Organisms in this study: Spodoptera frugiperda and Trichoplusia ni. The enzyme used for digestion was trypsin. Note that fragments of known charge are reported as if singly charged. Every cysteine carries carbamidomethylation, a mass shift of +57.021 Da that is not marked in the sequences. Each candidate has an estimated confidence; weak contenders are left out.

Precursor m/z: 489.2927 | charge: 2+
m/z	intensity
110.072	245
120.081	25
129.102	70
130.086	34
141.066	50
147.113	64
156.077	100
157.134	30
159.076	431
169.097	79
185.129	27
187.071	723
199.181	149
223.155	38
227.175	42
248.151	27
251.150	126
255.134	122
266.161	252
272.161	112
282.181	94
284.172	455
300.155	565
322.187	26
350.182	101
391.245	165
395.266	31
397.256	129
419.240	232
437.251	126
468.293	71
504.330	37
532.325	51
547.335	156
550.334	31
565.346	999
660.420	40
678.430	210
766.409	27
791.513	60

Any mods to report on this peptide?
Nope.

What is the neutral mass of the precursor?
A neutral mass of 976.571 Da follows from (m/z − 1.00728) × 2.

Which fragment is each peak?
- y1, 147.113
- y2, 284.172
- y3, 397.256
- y4, 468.293
- y5, 565.346
- y6, 678.430
- y7, 791.513
- b2, 187.071
- b3, 300.155
- y1-H2O, 129.102
- y1-NH3, 130.086
- y2-H2O, 266.161
- a2, 159.076
- a3, 272.161
- internal AL-CO, 157.134
- internal PA, 169.097
- internal AL, 185.129
- internal LL-CO, 199.181
- internal LH-CO, 223.155
- internal LL, 227.175
- internal LH, 251.150
- internal LPA, 282.181
- internal ALH, 322.187
- internal ALLP, 395.266
- internal PALH, 419.240
- H immonium, 110.072

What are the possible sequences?
DALLPALHK
Conf.: almost certain, 99%
Competing matches: -